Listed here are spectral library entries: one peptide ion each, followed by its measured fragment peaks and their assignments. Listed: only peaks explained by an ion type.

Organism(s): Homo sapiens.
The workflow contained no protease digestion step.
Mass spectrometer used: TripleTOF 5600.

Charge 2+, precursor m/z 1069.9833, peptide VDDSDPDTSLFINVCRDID
1) 314.14	0.24 (int PDT)
2) 330.13	0.43 (b3)
3) 417.17	0.37 (b4)
4) 501.23	0.26 (y4-NH3)
5) 514.17	0.26 (b5-H2O)
6) 532.19	0.39 (b5)
7) 621.28	0.28 (y5)
8) 720.35	0.21 (y6)
9) 817.34	0.22 (y7-NH3)
10) 834.36	0.81 (y7)
11) 947.48	1.00 (y8)
12) 1027.45	0.25 (b10-H2O)
13) 1094.50	0.81 (y9)
14) 1207.62	0.50 (y10)
15) 1294.68	0.79 (y11)
16) 1395.71	0.62 (y12)
How sure: 0.99